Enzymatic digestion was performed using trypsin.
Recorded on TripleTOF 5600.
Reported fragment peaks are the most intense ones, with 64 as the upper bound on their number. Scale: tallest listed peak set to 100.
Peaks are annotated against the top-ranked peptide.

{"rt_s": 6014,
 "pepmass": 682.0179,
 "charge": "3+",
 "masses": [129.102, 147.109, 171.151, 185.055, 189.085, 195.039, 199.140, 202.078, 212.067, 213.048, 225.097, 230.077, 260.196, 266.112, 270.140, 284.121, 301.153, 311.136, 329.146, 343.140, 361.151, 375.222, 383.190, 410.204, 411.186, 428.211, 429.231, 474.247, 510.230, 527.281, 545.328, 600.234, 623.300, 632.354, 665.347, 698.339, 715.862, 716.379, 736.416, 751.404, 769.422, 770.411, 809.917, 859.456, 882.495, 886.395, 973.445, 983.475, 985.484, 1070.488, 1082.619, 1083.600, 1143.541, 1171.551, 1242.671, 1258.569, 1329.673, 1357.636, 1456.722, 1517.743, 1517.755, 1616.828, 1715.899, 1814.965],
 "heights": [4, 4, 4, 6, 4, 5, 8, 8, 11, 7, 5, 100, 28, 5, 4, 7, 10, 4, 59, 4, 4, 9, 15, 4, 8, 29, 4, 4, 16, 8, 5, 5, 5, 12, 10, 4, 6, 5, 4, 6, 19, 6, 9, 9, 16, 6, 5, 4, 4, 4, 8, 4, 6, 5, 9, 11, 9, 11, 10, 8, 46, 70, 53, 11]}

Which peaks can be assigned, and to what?
260.196 = y2; 375.222 = y3; 545.328 = y5; 632.354 = y6; 769.422 = y7; 882.495 = y8; 1082.619 = y10; 1329.673 = y12; 665.347 = y12++; 715.862 = y13++; 1517.755 = y14; 1616.828 = y15; 1715.899 = y16; 1814.965 = y17; 230.077 = b2; 329.146 = b3; 428.211 = b4; 527.281 = b5; 129.102 = y1-H2O; 751.404 = y7-H2O; 212.067 = b2-H2O; 213.048 = b2-NH3; 311.136 = b3-H2O; 410.204 = b4-H2O; 411.186 = b4-NH3; 698.339 = b7-NH3; 301.153 = a3; 189.085 = int(ST); 225.097 = int(HS); 343.140 = int(C(+57.02)SL-H2O); 361.151 = int(C(+57.02)SL)

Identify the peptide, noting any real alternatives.
DNVVVSTSC(+57.02)SLLHSAVDLK (99%)

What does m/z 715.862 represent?
m/z 715.862 is due to y13++, that is, the last 13 residues (TSCSLLHSAVDLK), charge 2+.

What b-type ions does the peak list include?
b2, b3, b4 and b5.

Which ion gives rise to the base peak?
The ion b2 gives the peak at m/z 230.077; it corresponds to the first 2 residues (DN), charge 1+.